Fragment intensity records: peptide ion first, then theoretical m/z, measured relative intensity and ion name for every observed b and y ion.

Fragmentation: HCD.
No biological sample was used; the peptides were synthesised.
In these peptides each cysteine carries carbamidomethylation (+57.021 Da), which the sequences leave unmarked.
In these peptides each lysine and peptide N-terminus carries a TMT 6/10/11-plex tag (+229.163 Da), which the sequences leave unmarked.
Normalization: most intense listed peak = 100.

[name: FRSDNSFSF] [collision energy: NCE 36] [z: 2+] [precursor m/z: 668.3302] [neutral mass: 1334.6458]
166.086[44] <y1>
253.118[40] <y2>
368.203[100] <b4^2+>
377.239[5] <b1>
400.187[1] <y3>
425.224[19] <b5^2+>
468.740[45] <b6^2+>
533.340[3] <b2>
542.275[33] <b7^2+>
585.791[36] <b8^2+>
620.372[2] <b3>
735.399[19] <b4>
849.442[12] <b5>
936.474[20] <b6>
959.422[4] <y8>
1083.542[9] <b7>
1170.574[3] <b8>

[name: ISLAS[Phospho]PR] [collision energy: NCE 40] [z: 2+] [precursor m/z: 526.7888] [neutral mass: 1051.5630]
175.119[53] <y1>
272.172[100] <y2>
343.254[34] <b1>
430.286[24] <b2>
543.370[29] <b3>
614.407[14] <b4>
878.459[1] <b6>

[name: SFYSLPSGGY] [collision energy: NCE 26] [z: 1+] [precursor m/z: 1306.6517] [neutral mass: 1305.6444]
317.202[2] <b1>
464.271[6] <b2>
480.209[10] <y5>
593.293[3] <y6>
627.334[15] <b3>
714.366[38] <b4>
827.450[100] <b5>
924.503[3] <b6>
990.457[1] <y9>
1011.535[7] <b7>
1068.556[5] <b8>
1125.578[7] <b9>

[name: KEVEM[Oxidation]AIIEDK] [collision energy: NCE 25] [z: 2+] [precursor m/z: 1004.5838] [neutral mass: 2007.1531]
376.276[100] <y1>
491.303[21] <y2>
587.428[10] <b1>
620.345[19] <y3>
638.373[3] <b7^2+>
694.915[5] <b8^2+>
716.471[12] <b2>
733.429[14] <y4>
815.539[7] <b3>
816.950[12] <b10^2+>
846.513[4] <y5>
917.551[4] <y6>
944.582[12] <b4>
1064.586[7] <y7>
1162.654[6] <b6>
1193.629[6] <y8>
1275.738[10] <b7>
1292.697[9] <y9>
1388.822[7] <b8>
1421.740[6] <y10>
1517.865[9] <b9>
1632.892[42] <b10>

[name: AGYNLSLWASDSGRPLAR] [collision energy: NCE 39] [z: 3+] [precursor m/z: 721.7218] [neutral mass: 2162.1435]
175.119[61] <y1>
246.156[5] <y2>
301.207[12] <b1>
358.229[14] <b2>
378.727[100] <y7^2+>
436.241[5] <y8^2+>
456.293[45] <y4>
521.292[23] <b3>
608.315[12] <y11^2+>
635.335[62] <b4>
708.373[5] <y13^2+>
748.419[25] <b5>
756.448[18] <y7>
835.451[55] <b6>
854.436[20] <b14^2+>
871.474[7] <y8>
931.979[7] <y17^2+>
948.535[34] <b7>
958.506[7] <y9>
959.505[9] <b16^2+>
995.023[16] <b17^2+>
1029.544[18] <y10>
1407.711[5] <b11>

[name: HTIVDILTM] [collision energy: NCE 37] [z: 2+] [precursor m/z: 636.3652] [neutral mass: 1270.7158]
150.058[9] <y1>
251.106[16] <y2>
340.718[4] <b4^2+>
367.229[7] <b1>
398.232[61] <b5^2+>
454.774[2] <b6^2+>
468.277[14] <b2>
581.361[17] <b3>
680.429[10] <b4>
795.456[100] <b5>
908.540[22] <b6>
1021.624[4] <b7>

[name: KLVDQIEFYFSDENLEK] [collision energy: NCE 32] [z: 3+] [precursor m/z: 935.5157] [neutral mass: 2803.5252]
350.760[3] <b2^2+>
376.276[22] <y1>
400.294[6] <b3^2+>
457.807[53] <b4^2+>
505.318[25] <y2>
521.837[37] <b5^2+>
578.379[32] <b6^2+>
587.428[4] <b1>
618.402[11] <y3>
642.900[100] <b7^2+>
700.512[2] <b2>
716.434[88] <b8^2+>
732.445[17] <y4>
797.966[44] <b9^2+>
799.581[3] <b3>
861.488[13] <y5>
871.500[13] <b10^2+>
914.608[8] <b4>
915.016[5] <b11^2+>
972.530[9] <b12^2+>
976.515[13] <y6>
1037.051[6] <b13^2+>
1042.666[5] <b5>
1063.547[27] <y7>
1094.072[3] <b14^2+>
1150.614[1] <b15^2+>
1155.750[4] <b6>
1210.615[17] <y8>
1284.793[6] <b7>
1373.679[7] <y9>
1431.861[3] <b8>
1520.747[3] <y10>

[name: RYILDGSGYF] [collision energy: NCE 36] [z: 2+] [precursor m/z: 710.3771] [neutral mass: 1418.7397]
166.086[22] <y1>
329.150[11] <y2>
386.271[8] <b1>
445.768[100] <b5^2+>
474.279[10] <b6^2+>
517.795[19] <b7^2+>
546.306[42] <b8^2+>
549.335[5] <b2>
627.838[12] <b9^2+>
662.419[6] <b3>
775.503[6] <b4>
890.530[40] <b5>
947.551[8] <b6>
1034.583[9] <b7>
1091.605[43] <b8>
1254.668[4] <b9>

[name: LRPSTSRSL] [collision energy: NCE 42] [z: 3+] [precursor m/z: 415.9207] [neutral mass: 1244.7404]
132.102[37] <y1>
219.134[23] <y2>
250.181[50] <b2^2+>
298.708[15] <b3^2+>
342.224[15] <b4^2+>
343.254[100] <b1>
374.203[5] <y7^2+>
375.235[12] <y3>
392.748[10] <b5^2+>
436.264[25] <b6^2+>
452.254[22] <y8^2+>
462.267[45] <y4>
563.315[47] <y5>
650.347[57] <y6>
747.400[63] <y7>
871.520[7] <b6>

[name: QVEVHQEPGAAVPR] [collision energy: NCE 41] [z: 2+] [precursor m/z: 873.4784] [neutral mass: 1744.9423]
175.119[29] <y1>
272.172[40] <y2>
358.229[83] <b1>
371.240[5] <y3>
442.277[6] <y4>
457.297[32] <b2>
513.314[3] <y5>
531.278[3] <y10^2+>
540.288[21] <b7^2+>
570.336[2] <y6>
586.340[100] <b3>
617.325[10] <b9^2+>
652.843[5] <b10^2+>
667.389[87] <y7>
685.408[48] <b4>
688.362[3] <b11^2+>
796.431[12] <y8>
822.467[25] <b5>
924.490[16] <y9>
950.526[10] <b6>
1061.549[23] <y10>
1079.568[10] <b7>
1160.617[16] <y11>
1289.660[8] <y12>
1388.728[8] <y13>

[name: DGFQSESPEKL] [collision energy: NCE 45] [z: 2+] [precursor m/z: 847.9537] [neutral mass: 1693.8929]
345.197[100] <b1>
402.219[63] <b2>
489.360[29] <y2>
549.287[45] <b3>
618.402[4] <y3>
677.346[32] <b4>
715.455[26] <y4>
764.378[18] <b5>
802.487[11] <y5>
893.420[19] <b6>
931.530[3] <y6>
980.452[9] <b7>
1018.562[3] <y7>
1206.548[2] <b9>

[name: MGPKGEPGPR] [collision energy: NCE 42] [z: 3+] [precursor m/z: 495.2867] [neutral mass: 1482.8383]
175.119[17] <y1>
272.172[5] <y2>
329.193[3] <y3>
361.211[15] <b1>
418.232[14] <b2>
426.246[100] <y4>
436.775[8] <b4^2+>
465.286[15] <b5^2+>
529.807[59] <b6^2+>
533.814[6] <y8^2+>
555.289[1] <y5>
562.325[18] <y9^2+>
578.333[6] <b7^2+>
606.844[19] <b8^2+>
612.310[5] <y6>